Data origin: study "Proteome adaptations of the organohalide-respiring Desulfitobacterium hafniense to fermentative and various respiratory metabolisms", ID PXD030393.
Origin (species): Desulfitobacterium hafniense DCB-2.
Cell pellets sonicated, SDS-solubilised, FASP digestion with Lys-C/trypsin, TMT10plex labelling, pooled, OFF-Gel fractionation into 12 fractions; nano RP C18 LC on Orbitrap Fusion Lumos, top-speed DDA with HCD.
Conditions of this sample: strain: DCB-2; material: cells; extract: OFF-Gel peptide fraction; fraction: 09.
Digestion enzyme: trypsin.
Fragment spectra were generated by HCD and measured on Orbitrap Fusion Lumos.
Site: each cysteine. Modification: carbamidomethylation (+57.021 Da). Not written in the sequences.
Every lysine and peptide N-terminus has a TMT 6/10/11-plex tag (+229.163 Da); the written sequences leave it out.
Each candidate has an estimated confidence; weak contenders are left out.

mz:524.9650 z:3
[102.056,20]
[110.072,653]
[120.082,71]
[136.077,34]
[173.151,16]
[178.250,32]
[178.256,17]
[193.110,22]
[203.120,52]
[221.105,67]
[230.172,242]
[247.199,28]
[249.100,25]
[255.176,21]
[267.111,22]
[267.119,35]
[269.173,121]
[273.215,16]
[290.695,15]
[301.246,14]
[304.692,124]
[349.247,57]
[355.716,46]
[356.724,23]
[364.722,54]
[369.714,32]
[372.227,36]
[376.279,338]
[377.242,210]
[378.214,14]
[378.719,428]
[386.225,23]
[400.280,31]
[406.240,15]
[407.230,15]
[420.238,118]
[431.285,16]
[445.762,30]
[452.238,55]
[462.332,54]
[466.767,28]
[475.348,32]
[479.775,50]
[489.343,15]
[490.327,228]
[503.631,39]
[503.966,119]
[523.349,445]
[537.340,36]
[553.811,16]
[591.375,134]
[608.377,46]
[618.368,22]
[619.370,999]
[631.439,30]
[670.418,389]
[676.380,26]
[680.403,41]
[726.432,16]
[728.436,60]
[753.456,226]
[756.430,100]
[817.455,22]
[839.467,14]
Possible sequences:
1. FIEHM[+15.9949]FFK: 99%
Modifications: oxidation on M5; Elemental formula: C71[13C]8H115N13[15N]2O16S; Calculated monoisotopic mass: 1571.8576 Da; Bond coverage: 7 of 7; From protein: Peptidase M16 domain protein (Dhaf_3667, B8FQZ7); Location: 47-54; Species: Desulfitobacterium hafniense; Precursor neutral mass: 1571.873 Da; Cleavage: one end was not made by the enzyme; Residues whose order the peaks leave open: none
Peak identities:
  102.056 imm(E)
  110.072 imm(H)
  120.082 imm(F)
  230.172 intact tag
  249.100 internal EH-H2O
  267.111 internal EH
  349.247 a1
  369.714 b4-H2O^2+
  376.279 y1
  377.242 b1
  378.719 b4^2+
  452.238 b5^2+
  462.332 a2
  490.327 b2
  503.631 prec-CH4SO^3+
  523.349 y2
  591.375 a3
  619.370 b3
  670.418 y3
  728.436 a4
  753.456 y4-CH4SO
  756.430 b4
  817.455 y4
  839.467 b5-CH4SO